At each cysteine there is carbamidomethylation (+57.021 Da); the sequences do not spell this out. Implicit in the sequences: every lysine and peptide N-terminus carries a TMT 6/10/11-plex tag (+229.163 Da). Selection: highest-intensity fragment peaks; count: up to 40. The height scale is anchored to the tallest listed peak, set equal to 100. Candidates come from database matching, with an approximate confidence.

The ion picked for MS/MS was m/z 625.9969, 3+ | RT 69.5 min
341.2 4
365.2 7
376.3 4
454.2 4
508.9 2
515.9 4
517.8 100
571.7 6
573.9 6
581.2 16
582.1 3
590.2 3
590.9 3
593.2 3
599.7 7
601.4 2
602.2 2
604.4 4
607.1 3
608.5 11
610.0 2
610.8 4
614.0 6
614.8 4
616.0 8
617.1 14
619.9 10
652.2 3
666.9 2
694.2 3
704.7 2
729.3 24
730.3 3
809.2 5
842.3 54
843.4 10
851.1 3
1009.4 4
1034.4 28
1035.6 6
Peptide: EEQLIPQDIPDGHR
Estimated probability: 99%
Also possible: nothing close
Mods: only the fixed ones
Precursor error: -0.0 ppm
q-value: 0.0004
Order not shown by the fragments: E1-Q3, P6-D8, P10-R14
Peak annotations: 581.2: y5; 694.2: y6; 1034.4: y9; 517.8: y9(2+); 616.0: b3; 729.3: b4; 842.3: b5; 619.9: parent-H2O(3+); 582.1: y5 13C; 730.3: b4 13C; 843.4: b5 13C; 1035.6: y9 13C

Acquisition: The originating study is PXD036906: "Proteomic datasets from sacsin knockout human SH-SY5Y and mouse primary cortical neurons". This one is from Mus musculus. Digested with trypsin. Dissociation method: CID. Low-resolution MS/MS; allow 0.5 m/z on fragment masses.